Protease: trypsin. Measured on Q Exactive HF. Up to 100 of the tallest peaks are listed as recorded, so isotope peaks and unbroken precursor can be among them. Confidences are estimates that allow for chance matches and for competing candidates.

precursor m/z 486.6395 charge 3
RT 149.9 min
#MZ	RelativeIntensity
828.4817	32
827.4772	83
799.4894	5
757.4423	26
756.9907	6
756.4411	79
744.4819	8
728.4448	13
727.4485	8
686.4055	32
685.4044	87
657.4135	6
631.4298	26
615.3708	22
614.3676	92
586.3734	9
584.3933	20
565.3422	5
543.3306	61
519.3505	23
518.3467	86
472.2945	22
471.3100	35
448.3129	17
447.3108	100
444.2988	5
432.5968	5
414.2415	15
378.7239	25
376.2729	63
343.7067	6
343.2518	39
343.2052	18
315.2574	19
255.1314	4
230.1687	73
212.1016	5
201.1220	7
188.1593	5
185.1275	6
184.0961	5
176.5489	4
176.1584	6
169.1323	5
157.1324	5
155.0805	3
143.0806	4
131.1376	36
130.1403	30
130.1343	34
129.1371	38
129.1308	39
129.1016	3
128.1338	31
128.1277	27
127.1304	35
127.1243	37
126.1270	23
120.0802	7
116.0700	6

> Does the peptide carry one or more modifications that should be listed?
Yes, it has a TMT 6/10/11-plex tag on the N-terminus and a TMT 6/10/11-plex tag on K11.

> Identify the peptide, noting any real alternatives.
(+229.16)-LEAAAAALAAK(+229.16) (0.99)

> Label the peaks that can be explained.
126.1270  reporter ion
127.1243  reporter ion
127.1304  reporter ion
128.1277  reporter ion
128.1338  reporter ion
129.1308  reporter ion
129.1371  reporter ion
130.1343  reporter ion
130.1403  reporter ion
131.1376  reporter ion
143.0806  int(AA)
157.1324  int(AL-CO)
185.1275  int(AL)
230.1687  tag ion
315.2574  a1
343.2518  b1
376.2729  y1
444.2988  a2
447.3108  y2
448.3129  y2 13C
472.2945  b2
518.3467  y3
519.3505  y3 13C
543.3306  b3
586.3734  a4
614.3676  b4
615.3708  b4 13C
631.4298  y4
657.4135  a5
685.4044  b5
686.4055  b5 13C
728.4448  a6
756.4411  b6
757.4423  b6 13C
827.4772  b7
828.4817  b7 13C